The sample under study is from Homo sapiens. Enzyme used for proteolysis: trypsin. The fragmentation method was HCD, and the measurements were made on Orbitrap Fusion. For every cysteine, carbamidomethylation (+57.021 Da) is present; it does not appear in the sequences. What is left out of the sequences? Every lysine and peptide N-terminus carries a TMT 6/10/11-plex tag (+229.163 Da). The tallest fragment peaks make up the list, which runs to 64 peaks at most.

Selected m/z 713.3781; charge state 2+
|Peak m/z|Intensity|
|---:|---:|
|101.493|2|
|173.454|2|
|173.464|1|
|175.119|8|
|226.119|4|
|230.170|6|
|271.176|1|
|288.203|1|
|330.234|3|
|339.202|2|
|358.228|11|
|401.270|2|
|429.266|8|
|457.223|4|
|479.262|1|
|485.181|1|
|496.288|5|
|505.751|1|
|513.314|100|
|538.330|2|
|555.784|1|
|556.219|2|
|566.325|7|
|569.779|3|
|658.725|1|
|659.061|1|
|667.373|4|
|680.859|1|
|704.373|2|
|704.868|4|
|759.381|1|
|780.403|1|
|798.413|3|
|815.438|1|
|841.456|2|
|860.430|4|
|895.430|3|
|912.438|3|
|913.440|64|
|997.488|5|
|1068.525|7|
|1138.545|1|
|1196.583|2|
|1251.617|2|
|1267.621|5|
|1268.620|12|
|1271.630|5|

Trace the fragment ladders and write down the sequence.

The neutral mass of the precursor (m/z 713.3781, 2+) is 1424.742 Da.

y series | from C-terminus | start H2O + H+ (19.018):
y1 175.119: +156.101 = R
y2 288.203: +113.084 = L/I
y4 513.314: +225.111 = a gap that could be P + Q
y6 759.381: +246.067 = a gap that could be D + M
y7 860.430: +101.049 = T
y8 997.488: +137.058 = H
y9 1068.525: +71.037 = A
From the last y ion to the intact peptide (MH+): 357.22 = Q with the terminal +229.16

b fragments, read from the N-terminus, starting with one proton (1.007):
b1 358.228: +357.221 = Q with the terminal +229.16
b2 429.266: +71.038 = A
b3 566.325: +137.059 = H
b4 667.373: +101.048 = T
b5 798.413: +131.040 = M
b6 913.440: +115.027 = D
b8 1138.545: +225.105 = a gap that could be P + Q
From the last b ion up to MH+ less water: 269.19 = a gap that could be L/I + R

Combined: QAHTMD[gap 225.105]LR. These steps give only the mass of each gap. Read L as L or I.

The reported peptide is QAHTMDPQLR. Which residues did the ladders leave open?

225.105 Da is PQ, whose residues add up to 225.111.
Whole peptide: calculated 1424.740 Da, measured 1424.742.

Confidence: 99%
Fragment assignments: 175.119 = y1, 288.203 = y2, 513.314 = y4, 759.381 = y6, 860.430 = y7, 997.488 = y8, 1068.525 = y9, 358.228 = b1, 429.266 = b2, 566.325 = b3, 667.373 = b4, 798.413 = b5, 913.440 = b6, 457.223 = b6++, 505.751 = b7++, 1138.545 = b8, 569.779 = b8++, 271.176 = y2-NH3, 496.288 = y4-NH3, 780.403 = b5-H2O, 895.430 = b6-H2O, 330.234 = a1, 401.270 = a2, 538.330 = a3, 704.373 = parent-H2O++, 704.868 = parent-NH3++, 226.119 = PQ internal, 339.202 = PQL internal, 485.181 = HTMD internal, 230.170 = cleaved tag